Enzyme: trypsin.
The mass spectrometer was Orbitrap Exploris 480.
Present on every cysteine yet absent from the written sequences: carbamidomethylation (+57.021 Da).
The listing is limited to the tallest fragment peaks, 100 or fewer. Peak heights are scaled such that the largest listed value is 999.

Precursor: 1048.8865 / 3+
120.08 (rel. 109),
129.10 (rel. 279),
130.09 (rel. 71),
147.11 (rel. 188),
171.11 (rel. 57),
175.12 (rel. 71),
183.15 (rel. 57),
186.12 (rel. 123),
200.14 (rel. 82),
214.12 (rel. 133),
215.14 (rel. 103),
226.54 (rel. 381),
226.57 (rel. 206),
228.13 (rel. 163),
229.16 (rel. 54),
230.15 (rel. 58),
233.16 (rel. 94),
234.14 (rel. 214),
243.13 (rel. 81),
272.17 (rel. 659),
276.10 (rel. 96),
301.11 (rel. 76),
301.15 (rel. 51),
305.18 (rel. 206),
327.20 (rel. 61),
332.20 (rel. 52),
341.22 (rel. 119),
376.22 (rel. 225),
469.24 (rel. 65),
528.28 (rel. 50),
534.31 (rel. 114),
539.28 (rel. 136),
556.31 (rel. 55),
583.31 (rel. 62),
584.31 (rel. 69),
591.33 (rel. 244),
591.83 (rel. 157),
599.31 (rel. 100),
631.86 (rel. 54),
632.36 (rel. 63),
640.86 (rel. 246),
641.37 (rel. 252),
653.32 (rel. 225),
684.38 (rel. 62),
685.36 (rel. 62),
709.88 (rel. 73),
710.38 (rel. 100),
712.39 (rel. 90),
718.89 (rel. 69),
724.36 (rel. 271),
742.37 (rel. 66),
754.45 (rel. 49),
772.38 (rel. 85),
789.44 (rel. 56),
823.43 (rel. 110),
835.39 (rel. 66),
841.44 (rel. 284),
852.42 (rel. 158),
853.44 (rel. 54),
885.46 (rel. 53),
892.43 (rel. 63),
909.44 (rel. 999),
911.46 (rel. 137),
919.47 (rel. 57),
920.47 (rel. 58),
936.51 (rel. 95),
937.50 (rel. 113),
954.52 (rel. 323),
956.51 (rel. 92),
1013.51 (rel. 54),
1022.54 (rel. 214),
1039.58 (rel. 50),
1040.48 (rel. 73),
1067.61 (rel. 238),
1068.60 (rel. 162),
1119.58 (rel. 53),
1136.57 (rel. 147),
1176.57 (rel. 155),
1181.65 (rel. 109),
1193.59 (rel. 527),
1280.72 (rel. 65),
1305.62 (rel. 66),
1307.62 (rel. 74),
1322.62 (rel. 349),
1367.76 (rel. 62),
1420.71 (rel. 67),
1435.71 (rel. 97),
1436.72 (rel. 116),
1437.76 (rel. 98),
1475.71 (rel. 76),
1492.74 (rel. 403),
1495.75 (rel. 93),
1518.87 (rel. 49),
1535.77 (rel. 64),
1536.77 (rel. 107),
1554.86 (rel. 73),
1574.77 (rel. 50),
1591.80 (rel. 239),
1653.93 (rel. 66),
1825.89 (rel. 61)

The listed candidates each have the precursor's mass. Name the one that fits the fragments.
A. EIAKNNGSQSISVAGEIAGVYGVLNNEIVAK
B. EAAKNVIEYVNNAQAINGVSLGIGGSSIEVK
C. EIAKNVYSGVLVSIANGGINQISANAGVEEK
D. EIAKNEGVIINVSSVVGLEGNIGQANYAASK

Option D. Ion matches (b and y): 4 for A, 1 for B, 3 for C and 30 for D.

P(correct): 0.99
Marked peaks:
mz,ion
129.10,y1-18
130.09,y1-17
147.11,y1
171.11,internal GL
186.12,internal NV-28
200.14,internal AK
214.12,internal NV
215.14,a2
228.13,internal IN
234.14,y2
243.13,b2
301.11,internal NEG
301.15,internal NVS
305.18,y3
327.20,internal INV
341.22,internal IIN
376.22,y4
534.31,b10^2+
539.28,y5
556.31,b5
591.33,b11^2+
631.86,b12-18^2+
632.36,b12-17^2+
640.86,b12^2+
641.37,b12^2+ isotope
653.32,y6
684.38,b13^2+
685.36,b6
718.89,b14-18^2+
724.36,y7
742.37,b7
823.43,b8-18
835.39,y8-17
841.44,b8
852.42,y8
892.43,y9-17
909.44,y9
936.51,b9-18
937.50,b9-17
954.52,b9
1022.54,y10
1067.61,b10
1136.57,y11
1176.57,y12-17
1181.65,b11
1193.59,y12
1280.72,b12
1305.62,y13-17
1322.62,y13
1367.76,b13
1435.71,y14
1436.72,y14 isotope
1437.76,b14-17
1475.71,y15-17
1492.74,y15
1574.77,y16-17
1591.80,y16